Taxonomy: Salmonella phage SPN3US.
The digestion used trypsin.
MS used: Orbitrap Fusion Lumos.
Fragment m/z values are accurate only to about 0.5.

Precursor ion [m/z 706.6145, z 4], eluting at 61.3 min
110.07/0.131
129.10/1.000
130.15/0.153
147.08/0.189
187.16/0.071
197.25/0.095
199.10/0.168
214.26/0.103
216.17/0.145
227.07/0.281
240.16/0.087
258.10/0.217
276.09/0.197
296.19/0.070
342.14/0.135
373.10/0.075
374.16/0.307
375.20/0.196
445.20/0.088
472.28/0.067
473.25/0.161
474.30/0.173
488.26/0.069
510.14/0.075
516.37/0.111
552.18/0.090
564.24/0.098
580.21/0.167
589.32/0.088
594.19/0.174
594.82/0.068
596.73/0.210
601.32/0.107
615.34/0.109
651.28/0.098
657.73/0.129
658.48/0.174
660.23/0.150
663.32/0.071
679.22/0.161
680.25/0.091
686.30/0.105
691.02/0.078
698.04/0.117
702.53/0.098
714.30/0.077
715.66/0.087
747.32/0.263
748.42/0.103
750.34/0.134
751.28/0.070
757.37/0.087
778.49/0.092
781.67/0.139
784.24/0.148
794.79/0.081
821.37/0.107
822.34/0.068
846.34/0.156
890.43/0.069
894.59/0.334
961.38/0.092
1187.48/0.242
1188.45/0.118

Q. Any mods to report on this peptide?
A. Yes - cyclisation to pyroglutamate on the N-terminus and oxidation on M4.

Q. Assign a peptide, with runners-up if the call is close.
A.
1) [Gln->pyro-Glu]-QLAM[Oxidation]HVAASKPEFVKPEDVSADVVEK (very strong, 99%)

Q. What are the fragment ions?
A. immonium H = 110.07 | y1-H2O = 129.10 | y1 = 147.08 | y2-H2O = 258.10 | y2 = 276.09 | b3 = 296.19 | y7++ = 374.16 | y3 = 375.20 | y4 = 474.30 | a5 = 552.18 | y15+++ = 564.24 | b5 = 580.21 | y5 = 589.32 | y11++ = 594.19 | y16+++ = 596.73 | a6 = 651.28 | y12++ = 658.48 | y6 = 660.23 | b6 = 679.22 | b6 13C = 680.25 | y7 = 747.32 | y7 13C = 748.42 | b7 = 750.34 | b7 13C = 751.28 | y14++ = 781.67 | b8 = 821.37 | b8 13C = 822.34 | y8 or y15++ = 846.34 | b9-H2O = 890.43 | y16++ = 894.59 | y9 = 961.38 | y11 = 1187.48 | y11 13C = 1188.45

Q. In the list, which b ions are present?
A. b3, b5, b6, b7 and b8.

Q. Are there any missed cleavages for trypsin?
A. It has none.

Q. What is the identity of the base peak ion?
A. The ion y1-H2O gives the peak at m/z 129.10; it corresponds to the last residue (K), charge 1+ after loss of water.

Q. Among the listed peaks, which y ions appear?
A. y1, y2, y3, y4, y5, y6, y7, y9, y11, y12, y14, y15 and y16.